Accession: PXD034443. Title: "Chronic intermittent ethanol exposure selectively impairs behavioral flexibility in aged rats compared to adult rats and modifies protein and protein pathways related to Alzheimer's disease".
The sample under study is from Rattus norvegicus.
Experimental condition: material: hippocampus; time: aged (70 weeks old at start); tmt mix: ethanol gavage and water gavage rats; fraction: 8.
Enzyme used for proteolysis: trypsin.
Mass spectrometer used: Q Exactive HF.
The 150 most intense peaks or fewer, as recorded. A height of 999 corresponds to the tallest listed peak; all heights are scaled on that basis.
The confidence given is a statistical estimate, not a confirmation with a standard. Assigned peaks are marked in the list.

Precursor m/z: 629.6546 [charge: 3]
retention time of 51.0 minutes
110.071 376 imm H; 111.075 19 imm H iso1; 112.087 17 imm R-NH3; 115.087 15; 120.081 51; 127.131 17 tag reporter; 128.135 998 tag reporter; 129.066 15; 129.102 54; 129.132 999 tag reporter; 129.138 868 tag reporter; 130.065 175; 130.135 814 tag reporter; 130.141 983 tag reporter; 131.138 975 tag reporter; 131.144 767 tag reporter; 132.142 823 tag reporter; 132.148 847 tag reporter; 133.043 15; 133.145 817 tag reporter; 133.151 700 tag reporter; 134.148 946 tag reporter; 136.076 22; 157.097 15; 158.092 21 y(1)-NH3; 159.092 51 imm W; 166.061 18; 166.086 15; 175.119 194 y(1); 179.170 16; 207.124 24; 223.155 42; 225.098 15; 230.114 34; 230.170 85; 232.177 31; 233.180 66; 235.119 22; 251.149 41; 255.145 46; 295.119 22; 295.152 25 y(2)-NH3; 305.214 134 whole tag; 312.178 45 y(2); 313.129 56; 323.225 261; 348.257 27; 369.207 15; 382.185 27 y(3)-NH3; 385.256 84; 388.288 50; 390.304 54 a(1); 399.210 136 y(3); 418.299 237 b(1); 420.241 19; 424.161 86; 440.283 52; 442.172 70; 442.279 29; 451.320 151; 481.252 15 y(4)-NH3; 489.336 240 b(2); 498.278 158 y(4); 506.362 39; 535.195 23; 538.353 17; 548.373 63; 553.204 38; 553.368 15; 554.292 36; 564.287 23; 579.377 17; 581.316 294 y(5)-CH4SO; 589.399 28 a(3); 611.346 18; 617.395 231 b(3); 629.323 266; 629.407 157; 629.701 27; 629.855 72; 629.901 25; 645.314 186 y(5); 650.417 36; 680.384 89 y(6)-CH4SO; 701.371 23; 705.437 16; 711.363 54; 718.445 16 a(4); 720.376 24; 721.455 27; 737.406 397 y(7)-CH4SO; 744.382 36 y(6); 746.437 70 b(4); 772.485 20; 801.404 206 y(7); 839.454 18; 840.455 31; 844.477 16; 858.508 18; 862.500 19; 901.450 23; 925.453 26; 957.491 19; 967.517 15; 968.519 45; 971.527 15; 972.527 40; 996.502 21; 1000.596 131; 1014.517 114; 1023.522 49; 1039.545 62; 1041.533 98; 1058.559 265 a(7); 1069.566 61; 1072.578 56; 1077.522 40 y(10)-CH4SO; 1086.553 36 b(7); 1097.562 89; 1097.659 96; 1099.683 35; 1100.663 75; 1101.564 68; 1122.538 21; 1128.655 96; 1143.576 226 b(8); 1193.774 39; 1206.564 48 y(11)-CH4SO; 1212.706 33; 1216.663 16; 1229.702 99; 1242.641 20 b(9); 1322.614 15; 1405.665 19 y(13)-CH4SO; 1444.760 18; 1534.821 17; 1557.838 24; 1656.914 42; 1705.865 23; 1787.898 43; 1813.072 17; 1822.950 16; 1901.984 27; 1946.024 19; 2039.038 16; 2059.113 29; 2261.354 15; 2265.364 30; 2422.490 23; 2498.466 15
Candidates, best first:
- (tmtpro)-LAQEN(-nh3)GWGVM(ox)VSHR (70%)
Neutral mass: 1885.942 Da